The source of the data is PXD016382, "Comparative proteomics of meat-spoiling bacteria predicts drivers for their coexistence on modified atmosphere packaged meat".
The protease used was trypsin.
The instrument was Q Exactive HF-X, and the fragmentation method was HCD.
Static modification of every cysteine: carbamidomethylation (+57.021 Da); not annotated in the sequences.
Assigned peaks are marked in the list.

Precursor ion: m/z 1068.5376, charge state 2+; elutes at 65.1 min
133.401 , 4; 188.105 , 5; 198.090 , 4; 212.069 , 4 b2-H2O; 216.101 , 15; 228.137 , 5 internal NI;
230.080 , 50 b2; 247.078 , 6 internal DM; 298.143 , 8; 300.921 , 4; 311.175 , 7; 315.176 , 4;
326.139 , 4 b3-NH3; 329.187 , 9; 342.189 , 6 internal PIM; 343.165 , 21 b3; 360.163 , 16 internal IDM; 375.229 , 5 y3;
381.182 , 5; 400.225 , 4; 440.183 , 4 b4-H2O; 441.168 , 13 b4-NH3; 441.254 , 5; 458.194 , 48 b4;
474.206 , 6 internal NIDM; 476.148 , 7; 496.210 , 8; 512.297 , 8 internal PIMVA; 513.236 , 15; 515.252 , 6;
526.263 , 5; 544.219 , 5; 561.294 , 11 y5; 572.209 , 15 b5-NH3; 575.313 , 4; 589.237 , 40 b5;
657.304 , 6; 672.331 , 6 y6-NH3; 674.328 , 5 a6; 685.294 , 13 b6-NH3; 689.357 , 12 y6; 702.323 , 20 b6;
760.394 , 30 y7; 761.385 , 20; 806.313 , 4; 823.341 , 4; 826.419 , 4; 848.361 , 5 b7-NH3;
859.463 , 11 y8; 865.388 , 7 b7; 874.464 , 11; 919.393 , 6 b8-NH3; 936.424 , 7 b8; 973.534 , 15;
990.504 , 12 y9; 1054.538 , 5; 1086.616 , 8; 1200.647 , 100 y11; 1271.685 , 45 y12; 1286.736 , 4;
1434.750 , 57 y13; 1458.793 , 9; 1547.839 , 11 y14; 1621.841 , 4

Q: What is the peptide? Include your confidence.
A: DNIDMIYAPIMVAQGELDK [high]
Looks chimeric with: NTLADYGDSLIVIADDEIAK, charge 2, m/z 1068.55; its peaks: b2 = 216.101; b3 = 329.187; b4 = 400.225; b5 = 515.252; y5 = 575.313; y8 = 874.464; y9 = 973.534; y10 = 1086.616; y12 = 1286.736; y14 = 1458.793